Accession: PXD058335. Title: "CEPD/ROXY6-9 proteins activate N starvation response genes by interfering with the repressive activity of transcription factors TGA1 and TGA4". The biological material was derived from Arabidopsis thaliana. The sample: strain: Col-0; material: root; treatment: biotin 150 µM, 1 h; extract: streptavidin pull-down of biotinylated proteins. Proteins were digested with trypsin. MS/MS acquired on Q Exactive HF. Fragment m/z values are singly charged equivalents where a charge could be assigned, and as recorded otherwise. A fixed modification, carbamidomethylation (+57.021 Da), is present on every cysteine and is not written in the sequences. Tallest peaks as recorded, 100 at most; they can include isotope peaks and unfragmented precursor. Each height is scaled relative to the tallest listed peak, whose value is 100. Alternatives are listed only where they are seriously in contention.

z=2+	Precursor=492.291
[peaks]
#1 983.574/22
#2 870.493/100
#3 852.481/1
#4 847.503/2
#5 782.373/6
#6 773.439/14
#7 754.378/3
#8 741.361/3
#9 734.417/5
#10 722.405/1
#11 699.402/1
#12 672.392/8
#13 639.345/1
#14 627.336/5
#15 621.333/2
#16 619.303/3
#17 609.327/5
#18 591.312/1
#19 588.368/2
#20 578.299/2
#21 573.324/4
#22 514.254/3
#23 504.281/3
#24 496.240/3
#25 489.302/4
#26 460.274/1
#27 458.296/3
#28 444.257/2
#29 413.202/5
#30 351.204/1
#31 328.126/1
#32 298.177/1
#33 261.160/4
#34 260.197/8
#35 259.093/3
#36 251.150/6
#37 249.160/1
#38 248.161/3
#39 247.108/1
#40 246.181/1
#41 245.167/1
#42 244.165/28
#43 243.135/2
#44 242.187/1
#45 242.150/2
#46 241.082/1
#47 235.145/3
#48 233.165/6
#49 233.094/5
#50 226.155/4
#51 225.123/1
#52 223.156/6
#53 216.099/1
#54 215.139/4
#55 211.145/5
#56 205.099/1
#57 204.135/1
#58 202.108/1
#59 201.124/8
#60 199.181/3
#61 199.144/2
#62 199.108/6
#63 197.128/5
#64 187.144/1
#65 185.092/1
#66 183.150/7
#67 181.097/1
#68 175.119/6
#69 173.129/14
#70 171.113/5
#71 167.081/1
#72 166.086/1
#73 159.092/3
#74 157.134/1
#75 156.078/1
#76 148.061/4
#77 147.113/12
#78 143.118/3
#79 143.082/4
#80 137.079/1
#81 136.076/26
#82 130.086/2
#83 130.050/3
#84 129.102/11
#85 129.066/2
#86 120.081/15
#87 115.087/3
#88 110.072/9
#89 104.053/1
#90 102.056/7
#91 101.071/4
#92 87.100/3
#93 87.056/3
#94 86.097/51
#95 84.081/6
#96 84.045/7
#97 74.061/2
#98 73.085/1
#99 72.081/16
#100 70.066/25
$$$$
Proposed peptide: IPTVDTIPK
P(correct): 99%
Backbone bonds with an ion: 8 of 8
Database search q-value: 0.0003
Measured neutral mass: 982.567 Da
Peaks accounted for: 147.113: y1; 244.165: y2; 458.296: y4; 573.324: y5; 672.392: y6; 773.439: y7; 870.493: y8; 211.145: b2; 627.336: b6; 129.102: y1-H2O; 130.086: y1-NH3; 226.155: y2-H2O; 852.481: y8-H2O; 609.327: b6-H2O; 722.405: b7-H2O; 183.150: a2; 983.574: p; 171.113: int(PT-CO); 173.129: int(TV-CO); 181.097: int(PT-H2O); 187.144: int(TI-CO); 197.128: int(TI-H2O); 199.108: int(PT); 201.124: int(TV); 215.139: int(TI); 298.177: int(PTV); 413.202: int(PTVD); 514.254: int(PTVDT); 70.066: immonium P; 72.081: immonium V; 74.061: immonium T; 84.081: immonium K-NH3; 86.097: immonium L/I; 73.085: immonium V isotope; 87.100: immonium L/I isotope; 245.167: y2 isotope